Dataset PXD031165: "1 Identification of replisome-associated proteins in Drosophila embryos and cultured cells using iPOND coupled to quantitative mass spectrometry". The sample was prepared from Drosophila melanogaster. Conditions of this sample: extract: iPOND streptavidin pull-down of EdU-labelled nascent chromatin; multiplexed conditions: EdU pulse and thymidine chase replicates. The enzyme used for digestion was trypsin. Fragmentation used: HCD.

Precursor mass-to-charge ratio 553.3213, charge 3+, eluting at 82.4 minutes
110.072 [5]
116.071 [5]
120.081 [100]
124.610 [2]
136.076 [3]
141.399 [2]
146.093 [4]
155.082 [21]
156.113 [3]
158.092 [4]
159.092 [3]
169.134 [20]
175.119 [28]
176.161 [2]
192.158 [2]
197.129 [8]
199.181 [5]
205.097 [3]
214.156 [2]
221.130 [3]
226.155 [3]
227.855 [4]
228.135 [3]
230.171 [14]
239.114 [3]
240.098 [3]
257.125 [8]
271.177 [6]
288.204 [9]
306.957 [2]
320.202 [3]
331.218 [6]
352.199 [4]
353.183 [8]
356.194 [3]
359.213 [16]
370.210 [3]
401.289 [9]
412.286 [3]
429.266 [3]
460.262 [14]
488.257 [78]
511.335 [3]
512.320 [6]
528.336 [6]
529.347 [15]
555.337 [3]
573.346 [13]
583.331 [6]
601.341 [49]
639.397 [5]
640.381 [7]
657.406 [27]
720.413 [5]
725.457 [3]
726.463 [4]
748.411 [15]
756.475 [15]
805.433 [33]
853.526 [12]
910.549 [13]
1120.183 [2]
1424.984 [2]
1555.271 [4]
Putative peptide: (+229.16)-EEIFGPVQQLIR (prob. 99%)
Molecular formula: C73[13C]4H125N18[15N]O21; Precursor error: +1.1 ppm; Explained intensity: 84%; Bond coverage: 11 of 11; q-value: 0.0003; Neutral mass: 1656.942 Da; Residues the ladder does not order: none
Ions assigned: F immonium 120.081 | int(GP) 155.082 | y1-NH3 158.092 | int(PV-CO) 169.134 | y1 175.119 | int(PV) 197.129 | int(FG) 205.097 | int(VQ) 228.135 | intact tag 230.171 | int(QQ) 257.125 | y2-NH3 271.177 | y2 288.204 | a1 331.218 | int(VQQ) 356.194 | b1 359.213 | int(QQL) 370.210 | y3 401.289 | a2 460.262 | b2 488.257 | y4-H2O 511.335 | y4-NH3 512.320 | y4 529.347 | a3 573.346 | b3-H2O 583.331 | b3 601.341 | y5-NH3 640.381 | y5 657.406 | a4 720.413 | b4 748.411 | y6 756.475 | b5 805.433 | y7 853.526 | y8 910.549